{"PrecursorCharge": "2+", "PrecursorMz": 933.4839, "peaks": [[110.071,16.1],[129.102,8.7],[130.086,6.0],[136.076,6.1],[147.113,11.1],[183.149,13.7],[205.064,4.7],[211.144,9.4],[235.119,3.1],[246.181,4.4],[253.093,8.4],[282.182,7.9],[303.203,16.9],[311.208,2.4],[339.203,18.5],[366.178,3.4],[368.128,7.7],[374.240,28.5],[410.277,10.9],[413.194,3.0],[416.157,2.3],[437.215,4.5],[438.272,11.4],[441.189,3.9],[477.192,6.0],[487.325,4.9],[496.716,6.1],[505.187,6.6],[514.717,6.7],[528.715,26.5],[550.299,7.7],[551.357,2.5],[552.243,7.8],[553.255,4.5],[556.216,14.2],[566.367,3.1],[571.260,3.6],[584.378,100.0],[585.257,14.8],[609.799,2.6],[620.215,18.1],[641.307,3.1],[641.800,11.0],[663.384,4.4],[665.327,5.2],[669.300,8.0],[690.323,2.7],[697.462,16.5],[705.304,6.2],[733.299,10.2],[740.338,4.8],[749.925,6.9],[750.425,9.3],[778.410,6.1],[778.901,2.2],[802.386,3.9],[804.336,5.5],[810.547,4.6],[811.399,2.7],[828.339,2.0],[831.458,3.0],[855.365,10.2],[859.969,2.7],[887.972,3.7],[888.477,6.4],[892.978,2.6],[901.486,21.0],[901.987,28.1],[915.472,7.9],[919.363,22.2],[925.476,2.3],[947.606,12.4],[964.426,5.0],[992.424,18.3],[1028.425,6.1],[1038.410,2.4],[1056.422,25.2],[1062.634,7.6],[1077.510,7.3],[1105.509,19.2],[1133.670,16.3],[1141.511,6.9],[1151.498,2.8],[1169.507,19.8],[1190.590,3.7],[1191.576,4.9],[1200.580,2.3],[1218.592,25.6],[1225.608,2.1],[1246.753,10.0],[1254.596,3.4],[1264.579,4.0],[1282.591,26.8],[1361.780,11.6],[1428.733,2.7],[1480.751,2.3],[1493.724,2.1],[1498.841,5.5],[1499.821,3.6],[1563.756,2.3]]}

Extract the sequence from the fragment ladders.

For the precursor at m/z 933.4839 in charge state 2+, the neutral mass is 1864.953 Da.

From the C-terminus, the y series, with water plus one proton (19.018) as its origin:
y1 147.113: +128.095 = K
y2 246.181: +99.068 = V
y3 303.203: +57.022 = G
y4 374.240: +71.037 = A
y5 487.325: +113.085 = L/I
y6 584.378: +97.053 = P
y7 697.462: +113.084 = L/I
y8 810.547: +113.085 = L/I
y9 947.606: +137.059 = H
y10 1062.634: +115.028 = D
y11 1133.670: +71.036 = A
y12 1246.753: +113.083 = L/I
y13 1361.780: +115.027 = D
y14 1498.841: +137.061 = H
How far from the last y ion to MH+? 367.12 = a gap (residues unknown)

b ladder (N-terminus first), start = proton (1.007):
b2 205.064: +204.057 = possibly G + M(+15.99) (order not shown)
b3 368.128: +163.064 = Y
b4 505.187: +137.059 = H
b5 620.215: +115.028 = D
b6 733.299: +113.084 = L/I
b7 804.336: +71.037 = A
b8 919.363: +115.027 = D
b9 1056.422: +137.059 = H
b10 1169.507: +113.085 = L/I
b11 1282.591: +113.084 = L/I
b? 1563.756: +281.165 = a gap (residues unknown)
Delta (MH+ - H2O - last b): 284.19 = possibly K + R (order not shown)

Combined: <gap 204.057>YHDLADHLLPLAGVK. These steps give only the mass of each gap. L is written for L/I.

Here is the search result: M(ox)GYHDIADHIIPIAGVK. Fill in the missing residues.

The gap of 204.057 is M(ox)G, calculated 204.057.
Whole peptide: calculated 1864.951 Da, measured 1864.953.

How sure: 0.99
Fragment matches: 110.071 -> imm(H) | 129.102 -> y1-H2O | 130.086 -> y1-NH3 | 136.076 -> imm(Y) | 147.113 -> y1 | 183.149 -> internal-IP-CO | 205.064 -> b2 | 211.144 -> internal-IP | 246.181 -> y2 | 253.093 -> internal-HD | 282.182 -> internal-PIA | 303.203 -> y3 | 339.203 -> internal-PIAG | 366.178 -> internal-HDI | 368.128 -> b3 | 374.240 -> y4 | 416.157 -> internal-YHD | 437.215 -> internal-HDIA | 438.272 -> internal-PIAGV | 441.189 -> b4-CH4SO | 477.192 -> a4 | 487.325 -> y5 | 505.187 -> b4 | 528.715 -> b9(2+) | 556.216 -> b5-CH4SO | 584.378 -> y6 | 585.257 -> b10(2+) | 620.215 -> b5 | 641.800 -> b11(2+) | 669.300 -> b6-CH4SO | 690.323 -> b12(2+) | 697.462 -> y7 | 705.304 -> a6 | 733.299 -> b6 | 740.338 -> b7-CH4SO | 749.925 -> y14(2+) | 750.425 -> y14(2+) isotope | 804.336 -> b7 | 810.547 -> y8 | 831.458 -> y15(2+) | 855.365 -> b8-CH4SO | 859.969 -> y16(2+) | 901.486 -> precursor-CH4SO(2+) | 901.987 -> precursor-CH4SO(2+) isotope | 919.363 -> b8 | 947.606 -> y9 | 992.424 -> b9-CH4SO | 1028.425 -> a9 | 1038.410 -> b9-H2O | 1056.422 -> b9 | 1062.634 -> y10 | 1105.509 -> b10-CH4SO | 1133.670 -> y11 | 1141.511 -> a10 | 1151.498 -> b10-H2O | 1169.507 -> b10 | 1218.592 -> b11-CH4SO | 1246.753 -> y12 | 1254.596 -> a11 | 1264.579 -> b11-H2O | 1282.591 -> b11 | 1361.780 -> y13 | 1428.733 -> b13-CH4SO | 1498.841 -> y14 | 1499.821 -> y14 isotope | 1563.756 -> b14